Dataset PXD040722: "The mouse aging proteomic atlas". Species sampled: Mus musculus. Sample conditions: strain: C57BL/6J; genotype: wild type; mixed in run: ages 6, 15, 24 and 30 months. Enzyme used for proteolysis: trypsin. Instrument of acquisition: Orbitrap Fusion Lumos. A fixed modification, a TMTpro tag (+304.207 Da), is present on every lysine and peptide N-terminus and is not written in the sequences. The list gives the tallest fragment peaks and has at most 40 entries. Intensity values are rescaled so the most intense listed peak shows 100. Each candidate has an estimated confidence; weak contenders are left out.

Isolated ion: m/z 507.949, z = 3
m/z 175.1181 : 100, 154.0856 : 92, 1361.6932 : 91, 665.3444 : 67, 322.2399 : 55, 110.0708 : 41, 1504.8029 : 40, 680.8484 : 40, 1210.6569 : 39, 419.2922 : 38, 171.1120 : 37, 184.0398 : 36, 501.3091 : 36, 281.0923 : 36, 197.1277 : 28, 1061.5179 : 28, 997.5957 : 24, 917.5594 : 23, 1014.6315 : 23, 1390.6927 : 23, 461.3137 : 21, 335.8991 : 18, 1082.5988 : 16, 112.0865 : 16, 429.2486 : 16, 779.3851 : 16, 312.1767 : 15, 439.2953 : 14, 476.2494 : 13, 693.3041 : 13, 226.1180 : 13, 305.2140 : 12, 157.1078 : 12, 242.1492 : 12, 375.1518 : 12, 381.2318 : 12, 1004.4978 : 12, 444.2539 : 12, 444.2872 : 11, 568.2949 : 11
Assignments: y1 175.12, y2 312.18, y4 568.29, y5 665.34, y6 779.39, y8 1004.50, y9 1061.52, b1 461.31, b5 2+ 429.25, b7 1082.60, b8 1210.66, y1-H2O 157.11, b2-NH3 501.31, immonium H 110.07, immonium R-NH3 112.09, whole tag 305.21
What it could be:
* RGPQNPQQHR: 99%
Modifications: only the fixed ones
Molecular formula: C57[13C]7H105N23[15N]2O18
Calculated monoisotopic mass: 1520.8245 Da
Matched intensity: 39%
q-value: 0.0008
Protein match: Transmembrane protein 94 (Tmem94, Q7TSH8)